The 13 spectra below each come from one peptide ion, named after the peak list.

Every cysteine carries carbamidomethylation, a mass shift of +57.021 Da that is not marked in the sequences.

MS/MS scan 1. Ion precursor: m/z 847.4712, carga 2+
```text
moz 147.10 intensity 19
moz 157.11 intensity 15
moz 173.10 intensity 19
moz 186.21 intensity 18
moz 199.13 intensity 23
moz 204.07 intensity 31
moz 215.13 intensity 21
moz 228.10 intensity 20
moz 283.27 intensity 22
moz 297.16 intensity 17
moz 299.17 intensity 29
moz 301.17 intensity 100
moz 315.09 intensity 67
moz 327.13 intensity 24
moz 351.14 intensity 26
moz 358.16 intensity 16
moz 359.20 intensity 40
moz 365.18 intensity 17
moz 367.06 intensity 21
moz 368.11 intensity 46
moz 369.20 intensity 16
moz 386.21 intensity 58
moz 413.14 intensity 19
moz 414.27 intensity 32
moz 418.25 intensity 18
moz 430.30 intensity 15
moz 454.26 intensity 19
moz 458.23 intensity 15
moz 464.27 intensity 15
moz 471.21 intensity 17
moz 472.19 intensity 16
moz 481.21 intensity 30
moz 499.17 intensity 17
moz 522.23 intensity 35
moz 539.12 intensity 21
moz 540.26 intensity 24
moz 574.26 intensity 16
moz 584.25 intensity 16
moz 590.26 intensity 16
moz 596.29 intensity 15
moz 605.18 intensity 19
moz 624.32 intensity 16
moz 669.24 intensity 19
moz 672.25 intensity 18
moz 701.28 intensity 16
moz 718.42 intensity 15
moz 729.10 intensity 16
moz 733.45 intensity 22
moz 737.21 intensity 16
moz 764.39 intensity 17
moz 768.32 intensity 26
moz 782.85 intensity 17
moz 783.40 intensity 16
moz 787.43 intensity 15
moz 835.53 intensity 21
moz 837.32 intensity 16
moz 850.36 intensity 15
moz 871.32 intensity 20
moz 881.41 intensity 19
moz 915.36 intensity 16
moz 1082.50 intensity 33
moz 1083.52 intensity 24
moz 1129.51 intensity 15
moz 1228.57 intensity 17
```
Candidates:
1. SINALLGGMLYFLPGK 99%
Marked peaks: 147.10: y1, 173.10: a2, 204.07: y2, 297.16: b3-H2O, 301.17: y3, 315.09: b3, 358.16: a4, 368.11: b4-H2O, 386.21: b4, 414.27: y4, 471.21: a5, 481.21: b5-H2O, 499.17: b5, 584.25: a6, 669.24: b7, 837.32: y7, 1082.50: y10, 1083.52: y10 M+1

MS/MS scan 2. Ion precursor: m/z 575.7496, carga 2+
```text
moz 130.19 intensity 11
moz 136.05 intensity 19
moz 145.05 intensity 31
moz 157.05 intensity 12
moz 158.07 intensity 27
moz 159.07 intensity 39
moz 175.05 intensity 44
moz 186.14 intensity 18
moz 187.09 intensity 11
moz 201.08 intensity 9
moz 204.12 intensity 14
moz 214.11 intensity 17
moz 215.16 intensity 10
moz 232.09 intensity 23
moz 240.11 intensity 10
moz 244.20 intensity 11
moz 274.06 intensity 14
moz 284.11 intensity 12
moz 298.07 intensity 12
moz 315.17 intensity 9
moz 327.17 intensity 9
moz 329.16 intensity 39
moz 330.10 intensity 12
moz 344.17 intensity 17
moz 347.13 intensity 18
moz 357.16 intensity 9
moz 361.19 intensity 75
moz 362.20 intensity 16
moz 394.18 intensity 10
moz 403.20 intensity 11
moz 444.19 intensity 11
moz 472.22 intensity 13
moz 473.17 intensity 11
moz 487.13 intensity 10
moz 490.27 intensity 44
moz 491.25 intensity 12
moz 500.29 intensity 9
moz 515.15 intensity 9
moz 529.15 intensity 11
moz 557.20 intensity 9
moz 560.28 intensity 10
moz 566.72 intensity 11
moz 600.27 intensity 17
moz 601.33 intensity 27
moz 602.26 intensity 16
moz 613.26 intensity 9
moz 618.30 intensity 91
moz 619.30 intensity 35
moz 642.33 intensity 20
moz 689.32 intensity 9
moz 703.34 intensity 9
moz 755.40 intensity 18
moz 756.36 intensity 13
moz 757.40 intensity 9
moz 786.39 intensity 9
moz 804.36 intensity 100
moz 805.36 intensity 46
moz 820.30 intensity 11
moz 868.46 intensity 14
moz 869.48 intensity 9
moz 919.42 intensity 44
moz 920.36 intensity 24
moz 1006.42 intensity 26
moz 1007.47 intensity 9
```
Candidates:
1. SGSDWQEWR 99%
Marked peaks: 145.05: b2, 157.05: y1-H2O, 158.07: y1-NH3, 159.07: Imm-W, 175.05: y1, 204.12: a3, 214.11: b3-H2O, 232.09: b3, 329.16: b4-H2O, 344.17: y2-NH3, 347.13: b4, 361.19: y2, 362.20: y2 M+1, 472.22: y3-H2O, 490.27: y3, 491.25: y3 M+1, 515.15: b5-H2O, 566.72: prec-H2O 2+, 600.27: y4-H2O, 618.30: y4, 619.30: y4 M+1, 786.39: y5-H2O, 804.36: y5, 805.36: y5 M+1, 919.42: y6, 920.36: y6 M+1, 1006.42: y7, 1007.47: y7 M+1

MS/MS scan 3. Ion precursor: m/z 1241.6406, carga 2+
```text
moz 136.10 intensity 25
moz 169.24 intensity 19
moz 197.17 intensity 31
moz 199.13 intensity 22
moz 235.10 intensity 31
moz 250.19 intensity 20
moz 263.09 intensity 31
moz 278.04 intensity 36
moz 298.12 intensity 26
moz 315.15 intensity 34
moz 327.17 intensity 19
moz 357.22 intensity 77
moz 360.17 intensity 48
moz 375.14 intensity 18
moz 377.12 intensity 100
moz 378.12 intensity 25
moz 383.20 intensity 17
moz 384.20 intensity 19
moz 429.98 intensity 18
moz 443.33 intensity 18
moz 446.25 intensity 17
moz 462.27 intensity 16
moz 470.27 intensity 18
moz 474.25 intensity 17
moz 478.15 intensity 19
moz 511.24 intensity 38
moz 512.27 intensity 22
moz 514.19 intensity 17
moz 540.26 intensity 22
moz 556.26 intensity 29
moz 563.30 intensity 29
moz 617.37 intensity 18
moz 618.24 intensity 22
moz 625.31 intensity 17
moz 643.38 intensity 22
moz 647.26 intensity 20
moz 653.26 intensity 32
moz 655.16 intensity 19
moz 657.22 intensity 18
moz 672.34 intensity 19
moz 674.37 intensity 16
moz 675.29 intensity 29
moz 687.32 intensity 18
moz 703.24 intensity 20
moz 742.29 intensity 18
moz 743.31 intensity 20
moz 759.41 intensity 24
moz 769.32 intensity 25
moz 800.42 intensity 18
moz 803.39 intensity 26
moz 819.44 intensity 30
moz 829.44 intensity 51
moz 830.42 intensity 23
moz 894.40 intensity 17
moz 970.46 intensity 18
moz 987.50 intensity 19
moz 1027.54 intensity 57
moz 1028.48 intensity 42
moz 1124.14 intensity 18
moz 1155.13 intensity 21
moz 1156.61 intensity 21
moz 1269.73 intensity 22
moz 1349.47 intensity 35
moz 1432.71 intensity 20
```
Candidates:
1. YVNYPVWQYLEPTPDFLPIK 99%
Marked peaks: 235.10: a2, 263.09: b2, 357.22: y3, 360.17: b3-NH3, 377.12: b3, 378.12: b3 M+1, 470.27: y4, 540.26: b4, 617.37: y5, 829.44: y7, 830.42: y7 M+1, 894.40: a7, 1027.54: y9, 1028.48: y9 M+1, 1156.61: y10, 1269.73: y11, 1432.71: y12

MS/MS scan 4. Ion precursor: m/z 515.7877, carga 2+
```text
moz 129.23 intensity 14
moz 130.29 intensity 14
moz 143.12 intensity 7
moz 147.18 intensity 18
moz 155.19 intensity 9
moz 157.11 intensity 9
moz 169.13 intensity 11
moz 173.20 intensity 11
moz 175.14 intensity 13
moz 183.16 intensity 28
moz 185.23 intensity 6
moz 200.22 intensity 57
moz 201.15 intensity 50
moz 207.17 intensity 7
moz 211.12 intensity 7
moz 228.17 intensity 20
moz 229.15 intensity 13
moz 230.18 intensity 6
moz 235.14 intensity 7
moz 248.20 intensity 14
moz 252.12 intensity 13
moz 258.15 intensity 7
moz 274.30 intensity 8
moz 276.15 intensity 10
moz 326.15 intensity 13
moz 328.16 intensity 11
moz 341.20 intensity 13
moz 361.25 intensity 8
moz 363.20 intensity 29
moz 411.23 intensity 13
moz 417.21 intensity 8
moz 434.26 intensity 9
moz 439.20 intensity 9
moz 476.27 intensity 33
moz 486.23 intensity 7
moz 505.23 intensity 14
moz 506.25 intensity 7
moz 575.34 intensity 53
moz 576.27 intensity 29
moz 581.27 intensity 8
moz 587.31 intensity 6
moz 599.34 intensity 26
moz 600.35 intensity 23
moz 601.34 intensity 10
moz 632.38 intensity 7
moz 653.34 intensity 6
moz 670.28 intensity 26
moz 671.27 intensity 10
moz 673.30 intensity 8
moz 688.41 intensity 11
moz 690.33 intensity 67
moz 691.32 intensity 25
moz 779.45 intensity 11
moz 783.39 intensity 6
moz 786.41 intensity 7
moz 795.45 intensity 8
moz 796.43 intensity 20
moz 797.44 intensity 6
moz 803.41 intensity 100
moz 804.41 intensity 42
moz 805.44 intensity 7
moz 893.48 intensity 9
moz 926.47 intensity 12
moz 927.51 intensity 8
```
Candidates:
1. HNFSLALTK 90%
Marked peaks: 129.23: y1-H2O, 147.18: y1, 235.14: b2-NH3, 248.20: y2, 252.12: b2, 361.25: y3, 486.23: b4, 581.27: b5-H2O, 599.34: b5, 632.38: y6, 653.34: b6-NH3, 670.28: b6, 671.27: b6 M+1, 779.45: y7, 783.39: b7, 893.48: y8

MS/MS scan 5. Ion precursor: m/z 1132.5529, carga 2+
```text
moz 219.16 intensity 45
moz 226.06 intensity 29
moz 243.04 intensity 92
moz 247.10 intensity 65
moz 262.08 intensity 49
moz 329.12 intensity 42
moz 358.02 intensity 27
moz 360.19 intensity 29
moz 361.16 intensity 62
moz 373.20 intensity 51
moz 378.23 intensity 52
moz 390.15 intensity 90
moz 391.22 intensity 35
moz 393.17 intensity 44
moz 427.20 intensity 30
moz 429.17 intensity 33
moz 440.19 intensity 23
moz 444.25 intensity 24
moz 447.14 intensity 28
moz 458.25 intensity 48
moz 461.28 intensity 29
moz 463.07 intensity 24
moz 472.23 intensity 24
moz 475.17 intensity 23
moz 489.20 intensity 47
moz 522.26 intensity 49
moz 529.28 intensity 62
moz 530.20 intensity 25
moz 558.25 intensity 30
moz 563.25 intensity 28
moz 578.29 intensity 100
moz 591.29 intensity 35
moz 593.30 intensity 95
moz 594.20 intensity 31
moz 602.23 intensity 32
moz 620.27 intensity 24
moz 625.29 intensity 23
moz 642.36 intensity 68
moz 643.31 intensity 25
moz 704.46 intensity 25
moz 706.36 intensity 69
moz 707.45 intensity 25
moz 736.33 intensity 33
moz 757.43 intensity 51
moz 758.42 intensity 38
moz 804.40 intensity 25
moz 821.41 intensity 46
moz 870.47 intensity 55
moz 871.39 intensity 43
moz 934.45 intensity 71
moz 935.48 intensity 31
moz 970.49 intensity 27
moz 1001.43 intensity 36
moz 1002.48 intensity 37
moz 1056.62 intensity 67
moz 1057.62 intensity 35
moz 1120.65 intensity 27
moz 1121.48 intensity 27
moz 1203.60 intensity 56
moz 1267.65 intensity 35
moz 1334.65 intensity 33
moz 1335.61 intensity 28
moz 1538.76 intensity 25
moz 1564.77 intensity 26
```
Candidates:
1. VFNQFTEMFSVLDLAEM[Oxidation]VK 99%
Marked peaks: 219.16: a2, 247.10: b2, 361.16: b3, 393.17: y3, 461.28: a4, 472.23: b4-NH3, 489.20: b4, 522.26: y4, 593.30: y5, 594.20: y5 M+1, 625.29: y11-H2O 2+, 706.36: y6, 707.45: y6 M+1, 804.40: y7-NH3, 821.41: y7, 934.45: y8, 935.48: y8 M+1, 1120.65: y10, 1267.65: y11

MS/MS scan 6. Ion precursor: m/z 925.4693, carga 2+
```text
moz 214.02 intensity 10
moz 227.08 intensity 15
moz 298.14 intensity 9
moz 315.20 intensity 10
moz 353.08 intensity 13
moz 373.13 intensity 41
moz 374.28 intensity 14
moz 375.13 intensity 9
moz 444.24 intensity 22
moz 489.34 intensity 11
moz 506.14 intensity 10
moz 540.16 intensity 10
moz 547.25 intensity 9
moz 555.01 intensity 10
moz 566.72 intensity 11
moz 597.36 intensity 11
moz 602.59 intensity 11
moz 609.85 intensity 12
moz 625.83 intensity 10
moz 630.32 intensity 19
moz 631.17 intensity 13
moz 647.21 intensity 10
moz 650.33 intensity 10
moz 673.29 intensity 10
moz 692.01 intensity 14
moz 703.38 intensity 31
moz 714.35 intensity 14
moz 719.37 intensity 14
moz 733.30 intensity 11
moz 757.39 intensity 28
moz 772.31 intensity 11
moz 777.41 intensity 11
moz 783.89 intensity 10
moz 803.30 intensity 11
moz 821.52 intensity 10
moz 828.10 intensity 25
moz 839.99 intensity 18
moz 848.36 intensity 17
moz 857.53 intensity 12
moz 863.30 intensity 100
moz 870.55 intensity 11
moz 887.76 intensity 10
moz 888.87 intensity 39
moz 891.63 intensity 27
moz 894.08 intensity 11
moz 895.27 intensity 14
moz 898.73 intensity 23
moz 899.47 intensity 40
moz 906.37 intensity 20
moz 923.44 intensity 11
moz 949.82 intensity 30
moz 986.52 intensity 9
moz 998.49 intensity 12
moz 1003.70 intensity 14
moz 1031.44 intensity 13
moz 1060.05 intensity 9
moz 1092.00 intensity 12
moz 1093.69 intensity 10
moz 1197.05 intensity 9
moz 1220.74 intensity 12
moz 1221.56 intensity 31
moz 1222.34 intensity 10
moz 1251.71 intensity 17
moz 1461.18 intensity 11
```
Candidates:
1. TTAENLPHSPSLSAAPEK 90%
Marked peaks: 373.13: y3, 374.28: y3 M+1, 444.24: y4, 489.34: a5, 630.32: b6, 899.47: y9, 986.52: y10, 1031.44: b10-NH3, 1220.74: y12

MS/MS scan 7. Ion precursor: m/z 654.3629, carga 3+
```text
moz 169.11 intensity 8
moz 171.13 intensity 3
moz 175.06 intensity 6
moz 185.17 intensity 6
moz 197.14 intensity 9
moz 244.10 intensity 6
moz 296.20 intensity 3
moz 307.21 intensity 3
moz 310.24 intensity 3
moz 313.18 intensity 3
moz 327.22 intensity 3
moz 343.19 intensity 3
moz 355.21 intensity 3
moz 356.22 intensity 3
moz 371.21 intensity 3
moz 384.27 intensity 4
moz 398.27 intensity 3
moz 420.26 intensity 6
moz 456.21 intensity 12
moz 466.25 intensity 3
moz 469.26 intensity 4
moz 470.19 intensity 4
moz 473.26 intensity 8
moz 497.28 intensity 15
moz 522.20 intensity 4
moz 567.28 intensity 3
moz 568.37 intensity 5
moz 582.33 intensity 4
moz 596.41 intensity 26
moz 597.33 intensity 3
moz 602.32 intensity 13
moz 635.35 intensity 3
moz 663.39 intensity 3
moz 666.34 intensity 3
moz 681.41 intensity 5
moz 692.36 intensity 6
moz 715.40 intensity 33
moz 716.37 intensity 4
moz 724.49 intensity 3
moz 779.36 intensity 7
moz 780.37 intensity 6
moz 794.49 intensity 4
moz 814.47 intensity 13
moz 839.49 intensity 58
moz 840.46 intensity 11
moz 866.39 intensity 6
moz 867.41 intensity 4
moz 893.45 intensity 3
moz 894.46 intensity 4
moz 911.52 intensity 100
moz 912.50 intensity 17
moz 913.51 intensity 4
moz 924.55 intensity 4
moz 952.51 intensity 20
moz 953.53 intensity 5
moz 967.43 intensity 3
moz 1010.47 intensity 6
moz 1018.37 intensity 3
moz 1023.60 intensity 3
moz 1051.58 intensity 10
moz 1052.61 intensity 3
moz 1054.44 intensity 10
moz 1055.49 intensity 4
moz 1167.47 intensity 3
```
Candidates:
1. VLGGIGIAIISTSSGIMTDR 90%
Marked peaks: 175.06: y1, 185.17: a2, 327.22: b4, 497.28: b6, 522.20: y4, 663.39: b8-H2O, 681.41: b8, 692.36: y6, 779.36: y7, 794.49: b9, 866.39: y8, 867.41: y8 M+1, 967.43: y9, 1054.44: y10, 1055.49: y10 M+1, 1167.47: y11

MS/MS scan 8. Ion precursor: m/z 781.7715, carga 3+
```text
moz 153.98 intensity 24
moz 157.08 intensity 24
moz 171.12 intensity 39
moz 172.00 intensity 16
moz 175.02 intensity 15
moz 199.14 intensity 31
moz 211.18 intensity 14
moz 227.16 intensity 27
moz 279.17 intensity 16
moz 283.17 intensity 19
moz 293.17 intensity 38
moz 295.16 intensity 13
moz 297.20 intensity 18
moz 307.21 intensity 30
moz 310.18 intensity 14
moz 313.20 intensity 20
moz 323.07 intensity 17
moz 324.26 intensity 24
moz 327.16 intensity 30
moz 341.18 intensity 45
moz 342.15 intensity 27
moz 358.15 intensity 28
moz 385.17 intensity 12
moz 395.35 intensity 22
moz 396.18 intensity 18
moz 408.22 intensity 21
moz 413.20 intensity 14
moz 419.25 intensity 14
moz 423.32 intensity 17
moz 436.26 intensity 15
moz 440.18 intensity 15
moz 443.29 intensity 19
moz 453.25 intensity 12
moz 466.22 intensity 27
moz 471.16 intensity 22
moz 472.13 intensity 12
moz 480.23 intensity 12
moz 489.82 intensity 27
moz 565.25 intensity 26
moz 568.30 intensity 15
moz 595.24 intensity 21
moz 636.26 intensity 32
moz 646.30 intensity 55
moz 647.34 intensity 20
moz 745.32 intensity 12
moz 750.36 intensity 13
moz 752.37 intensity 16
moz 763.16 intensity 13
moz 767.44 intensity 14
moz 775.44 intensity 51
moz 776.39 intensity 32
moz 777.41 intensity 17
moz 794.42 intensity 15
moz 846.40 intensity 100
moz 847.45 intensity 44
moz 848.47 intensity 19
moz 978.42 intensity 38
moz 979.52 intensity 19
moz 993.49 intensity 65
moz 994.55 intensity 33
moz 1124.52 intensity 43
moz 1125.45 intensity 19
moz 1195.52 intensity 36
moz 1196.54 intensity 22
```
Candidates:
1. LIDEIPILAVAAMFAEGTTVIR 99%
Marked peaks: 157.08: y1-H2O, 175.02: y1, 199.14: a2, 227.16: b2, 295.16: y5 2+, 341.18: b6 2+, 453.25: b4-H2O, 471.16: b4, 646.30: y6, 647.34: y6 M+1, 775.44: y7 or y15 2+, 794.42: b7, 846.40: y8, 847.45: y8 M+1, 978.42: b9, 979.52: b9 M+1, 993.49: y9, 994.55: y9 M+1, 1124.52: y10, 1125.45: y10 M+1, 1195.52: y11, 1196.54: y11 M+1

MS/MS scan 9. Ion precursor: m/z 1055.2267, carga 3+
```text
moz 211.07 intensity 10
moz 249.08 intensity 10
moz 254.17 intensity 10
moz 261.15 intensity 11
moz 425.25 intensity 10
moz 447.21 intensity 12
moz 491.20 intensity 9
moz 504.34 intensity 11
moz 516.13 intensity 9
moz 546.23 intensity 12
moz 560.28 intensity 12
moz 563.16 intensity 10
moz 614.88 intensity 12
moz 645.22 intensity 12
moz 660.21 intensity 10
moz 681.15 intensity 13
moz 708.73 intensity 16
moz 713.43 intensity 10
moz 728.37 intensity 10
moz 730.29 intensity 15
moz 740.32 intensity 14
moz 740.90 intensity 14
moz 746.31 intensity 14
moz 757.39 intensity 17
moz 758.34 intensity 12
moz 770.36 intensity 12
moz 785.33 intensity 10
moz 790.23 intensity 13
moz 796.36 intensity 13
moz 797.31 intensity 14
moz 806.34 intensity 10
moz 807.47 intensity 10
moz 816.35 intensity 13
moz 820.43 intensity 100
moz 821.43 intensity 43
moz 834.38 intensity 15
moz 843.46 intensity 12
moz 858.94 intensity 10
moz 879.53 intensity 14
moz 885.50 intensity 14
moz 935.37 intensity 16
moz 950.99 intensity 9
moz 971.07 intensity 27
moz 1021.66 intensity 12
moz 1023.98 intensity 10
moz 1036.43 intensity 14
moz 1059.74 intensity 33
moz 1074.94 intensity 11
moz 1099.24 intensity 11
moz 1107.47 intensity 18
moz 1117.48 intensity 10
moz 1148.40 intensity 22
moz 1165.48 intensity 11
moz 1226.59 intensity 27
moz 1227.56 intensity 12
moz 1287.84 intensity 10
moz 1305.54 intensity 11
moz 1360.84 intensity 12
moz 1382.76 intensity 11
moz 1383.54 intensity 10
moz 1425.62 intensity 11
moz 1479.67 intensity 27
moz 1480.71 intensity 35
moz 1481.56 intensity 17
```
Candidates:
1. ITDSSIEIDKADAVILPGVGSFDPAVQHLR 90%
Marked peaks: 425.25: y3, 728.37: b7-H2O, 740.32: y14 2+, 746.31: b7, 820.43: y7, 821.43: y7 M+1, 935.37: y8, 1226.59: y11, 1227.56: y11 M+1, 1382.76: y13, 1479.67: y14

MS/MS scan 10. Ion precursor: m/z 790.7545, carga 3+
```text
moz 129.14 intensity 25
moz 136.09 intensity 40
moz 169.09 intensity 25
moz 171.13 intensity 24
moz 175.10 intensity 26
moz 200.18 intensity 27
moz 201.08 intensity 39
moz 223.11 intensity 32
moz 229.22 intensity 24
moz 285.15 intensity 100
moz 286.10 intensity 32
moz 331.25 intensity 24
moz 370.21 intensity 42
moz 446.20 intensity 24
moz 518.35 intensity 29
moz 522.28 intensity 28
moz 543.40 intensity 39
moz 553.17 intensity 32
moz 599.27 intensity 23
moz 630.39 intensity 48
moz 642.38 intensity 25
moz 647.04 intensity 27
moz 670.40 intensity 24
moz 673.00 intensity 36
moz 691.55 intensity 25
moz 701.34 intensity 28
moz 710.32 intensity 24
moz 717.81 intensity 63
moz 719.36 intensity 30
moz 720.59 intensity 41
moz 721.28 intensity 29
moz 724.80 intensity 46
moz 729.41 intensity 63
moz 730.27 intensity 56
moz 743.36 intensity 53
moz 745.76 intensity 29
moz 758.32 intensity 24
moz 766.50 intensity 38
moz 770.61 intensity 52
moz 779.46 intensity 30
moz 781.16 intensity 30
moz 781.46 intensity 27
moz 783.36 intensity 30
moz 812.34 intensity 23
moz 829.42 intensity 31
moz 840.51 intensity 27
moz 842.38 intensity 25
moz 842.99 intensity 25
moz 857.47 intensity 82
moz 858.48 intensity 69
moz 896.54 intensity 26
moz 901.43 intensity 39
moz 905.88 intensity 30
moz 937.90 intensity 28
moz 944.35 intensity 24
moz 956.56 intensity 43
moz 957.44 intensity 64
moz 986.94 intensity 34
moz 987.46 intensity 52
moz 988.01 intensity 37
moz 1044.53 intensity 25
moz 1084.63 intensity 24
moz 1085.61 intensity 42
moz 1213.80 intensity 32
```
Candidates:
1. LGNIVDSDDDIEKVQVALVATR 99%
Marked peaks: 171.13: b2, 175.10: y1, 285.15: b3, 446.20: y4, 630.39: y6, 721.28: y13 2+, 729.41: y7, 812.34: b15-H2O 2+, 840.51: y8-NH3, 857.47: y8, 937.90: y17 2+, 956.56: y9, 987.46: y18 2+, 1044.53: b10, 1084.63: y10, 1213.80: y11

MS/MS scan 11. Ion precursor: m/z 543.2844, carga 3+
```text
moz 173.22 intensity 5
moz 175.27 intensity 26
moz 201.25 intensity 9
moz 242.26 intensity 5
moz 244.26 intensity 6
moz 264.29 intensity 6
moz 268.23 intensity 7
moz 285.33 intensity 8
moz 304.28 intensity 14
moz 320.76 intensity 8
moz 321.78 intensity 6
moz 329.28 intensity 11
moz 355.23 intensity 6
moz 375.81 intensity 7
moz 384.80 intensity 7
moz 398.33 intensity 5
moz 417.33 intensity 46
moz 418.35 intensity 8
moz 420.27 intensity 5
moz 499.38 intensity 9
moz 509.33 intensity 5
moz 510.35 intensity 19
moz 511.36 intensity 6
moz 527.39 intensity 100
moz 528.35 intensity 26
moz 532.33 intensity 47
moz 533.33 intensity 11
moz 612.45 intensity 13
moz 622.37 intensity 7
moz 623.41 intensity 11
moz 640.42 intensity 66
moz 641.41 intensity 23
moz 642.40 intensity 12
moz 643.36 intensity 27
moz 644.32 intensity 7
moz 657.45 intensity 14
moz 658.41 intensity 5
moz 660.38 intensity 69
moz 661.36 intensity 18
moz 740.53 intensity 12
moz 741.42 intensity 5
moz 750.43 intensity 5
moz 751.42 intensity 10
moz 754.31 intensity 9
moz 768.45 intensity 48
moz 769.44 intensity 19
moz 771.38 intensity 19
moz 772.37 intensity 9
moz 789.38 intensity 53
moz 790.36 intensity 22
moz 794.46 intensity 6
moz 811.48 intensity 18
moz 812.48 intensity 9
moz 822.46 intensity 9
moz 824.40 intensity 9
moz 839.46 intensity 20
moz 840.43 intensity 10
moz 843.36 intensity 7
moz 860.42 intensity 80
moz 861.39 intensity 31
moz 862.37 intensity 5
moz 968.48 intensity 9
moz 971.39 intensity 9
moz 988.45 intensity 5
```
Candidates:
1. QRIELQAEQDIER 99%
Marked peaks: 175.27: y1, 264.29: b4 2+, 268.23: b2-NH3, 285.33: b2, 304.28: y2, 320.76: b5 2+, 375.81: b6-H2O 2+, 384.80: b6 2+, 398.33: b3, 417.33: y3, 418.35: y3 M+1, 420.27: b7 2+, 499.38: a4, 509.33: b4-H2O, 510.35: b4-NH3, 511.36: b4-NH3 M+1, 527.39: b4, 528.35: b4 M+1, 532.33: y4, 533.33: y4 M+1, 612.45: a5, 622.37: b5-H2O, 623.41: b5-NH3, 640.42: b5, 641.41: b5 M+1, 643.36: y5-NH3, 644.32: y5-NH3 M+1, 660.38: y5, 661.36: y5 M+1, 751.42: b6-NH3, 768.45: b6, 769.44: b6 M+1, 771.38: y6-H2O, 772.37: y6-H2O M+1, 789.38: y6, 790.36: y6 M+1, 822.46: b7-NH3, 839.46: b7, 840.43: b7 M+1, 860.42: y7, 861.39: y7 M+1, 968.48: b8, 988.45: y8

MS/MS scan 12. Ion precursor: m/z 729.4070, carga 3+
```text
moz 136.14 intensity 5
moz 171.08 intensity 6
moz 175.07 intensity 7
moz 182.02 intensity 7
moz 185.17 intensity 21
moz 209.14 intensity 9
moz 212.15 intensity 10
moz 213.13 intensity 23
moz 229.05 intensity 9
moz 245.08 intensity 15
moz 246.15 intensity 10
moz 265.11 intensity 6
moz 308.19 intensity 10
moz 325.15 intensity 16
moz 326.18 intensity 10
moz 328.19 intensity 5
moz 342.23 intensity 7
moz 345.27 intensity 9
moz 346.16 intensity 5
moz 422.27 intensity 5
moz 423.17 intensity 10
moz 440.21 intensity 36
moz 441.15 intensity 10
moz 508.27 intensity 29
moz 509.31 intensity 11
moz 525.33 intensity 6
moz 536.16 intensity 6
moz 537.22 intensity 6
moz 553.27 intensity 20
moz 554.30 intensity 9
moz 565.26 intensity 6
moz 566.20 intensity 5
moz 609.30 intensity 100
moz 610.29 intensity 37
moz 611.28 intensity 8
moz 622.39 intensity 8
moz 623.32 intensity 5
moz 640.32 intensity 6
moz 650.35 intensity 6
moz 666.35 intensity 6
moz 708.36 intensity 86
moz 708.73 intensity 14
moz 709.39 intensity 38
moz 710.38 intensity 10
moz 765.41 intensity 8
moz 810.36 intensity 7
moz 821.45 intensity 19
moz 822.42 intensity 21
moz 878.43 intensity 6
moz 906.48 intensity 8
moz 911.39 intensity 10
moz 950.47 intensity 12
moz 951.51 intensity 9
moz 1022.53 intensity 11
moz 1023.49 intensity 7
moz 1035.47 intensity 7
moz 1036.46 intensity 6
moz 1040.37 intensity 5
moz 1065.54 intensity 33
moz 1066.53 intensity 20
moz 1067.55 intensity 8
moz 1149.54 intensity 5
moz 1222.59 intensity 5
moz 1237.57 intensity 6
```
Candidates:
1. LVLPNLDLSGVDELVTYVAR 99%
Marked peaks: 136.14: Imm-Y, 175.07: y1, 185.17: a2, 212.15: b4 2+, 213.13: b2, 229.05: y2-NH3, 246.15: y2, 308.19: b3-H2O, 328.19: y3-NH3, 345.27: y3, 423.17: b4, 440.21: b8 2+, 508.27: y4, 509.31: y4 M+1, 537.22: b5, 609.30: y5, 610.29: y5 M+1, 622.39: a6, 650.35: b6, 708.36: y6, 765.41: b7, 821.45: y7, 878.43: b8, 950.47: y8, 951.51: y8 M+1, 1022.53: b10, 1023.49: b10 M+1, 1065.54: y9, 1066.53: y9 M+1

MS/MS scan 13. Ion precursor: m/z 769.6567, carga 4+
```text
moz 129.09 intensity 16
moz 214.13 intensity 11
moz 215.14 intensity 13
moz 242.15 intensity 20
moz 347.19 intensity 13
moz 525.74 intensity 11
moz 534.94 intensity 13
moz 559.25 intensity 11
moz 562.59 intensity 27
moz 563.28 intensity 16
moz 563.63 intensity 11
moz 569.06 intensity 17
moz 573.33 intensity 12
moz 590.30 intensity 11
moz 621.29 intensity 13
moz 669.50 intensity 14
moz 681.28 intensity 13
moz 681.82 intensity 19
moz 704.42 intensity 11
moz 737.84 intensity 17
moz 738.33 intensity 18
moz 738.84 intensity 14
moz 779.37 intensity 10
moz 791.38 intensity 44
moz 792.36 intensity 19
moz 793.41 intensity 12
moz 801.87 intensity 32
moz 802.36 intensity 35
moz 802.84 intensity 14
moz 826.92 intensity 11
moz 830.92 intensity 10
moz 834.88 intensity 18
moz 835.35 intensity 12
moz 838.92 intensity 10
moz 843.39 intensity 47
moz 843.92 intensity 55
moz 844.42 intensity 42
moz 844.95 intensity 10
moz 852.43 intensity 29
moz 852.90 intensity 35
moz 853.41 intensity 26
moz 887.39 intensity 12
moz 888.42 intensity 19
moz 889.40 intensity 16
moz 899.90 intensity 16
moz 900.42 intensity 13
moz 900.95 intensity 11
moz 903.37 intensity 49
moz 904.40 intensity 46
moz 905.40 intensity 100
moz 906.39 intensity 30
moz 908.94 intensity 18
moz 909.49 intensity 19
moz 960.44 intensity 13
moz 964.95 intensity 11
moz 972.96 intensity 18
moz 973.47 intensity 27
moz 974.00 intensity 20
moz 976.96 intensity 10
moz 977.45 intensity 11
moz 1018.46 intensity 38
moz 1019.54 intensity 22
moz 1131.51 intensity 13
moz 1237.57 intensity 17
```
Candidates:
1. KIEISSHNVHTDLQTLQLINSNQDSLK 99%
Marked peaks: 129.09: y1-H2O, 214.13: a2, 242.15: b2, 347.19: y3, 573.33: b10 2+ or y5-NH3, 590.30: y5, 681.28: b12 2+, 704.42: y6, 738.33: b13 2+, 791.38: y7, 792.36: y7 M+1, 802.36: b14 2+, 843.39: b15-H2O 2+, 852.90: b15 2+, 887.39: y8-H2O, 888.42: y8-NH3, 899.90: b16-H2O 2+, 905.40: y8, 906.39: y8 M+1, 908.94: b16 2+, 909.49: b8, 973.47: b17 2+, 1018.46: y9, 1019.54: y9 M+1, 1131.51: y10

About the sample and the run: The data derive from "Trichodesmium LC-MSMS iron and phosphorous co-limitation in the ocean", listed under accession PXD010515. The sample was sourced from Trichodesmium erythraeum IMS101. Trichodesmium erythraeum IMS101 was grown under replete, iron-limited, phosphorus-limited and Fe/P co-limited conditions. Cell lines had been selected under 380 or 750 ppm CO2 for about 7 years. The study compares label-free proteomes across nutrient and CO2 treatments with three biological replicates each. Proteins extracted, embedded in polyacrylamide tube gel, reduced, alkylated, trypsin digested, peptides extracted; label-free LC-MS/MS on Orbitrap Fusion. Digested with trypsin. Spectra from Orbitrap Fusion. The fragment scans are low resolution (about ±0.5 m/z).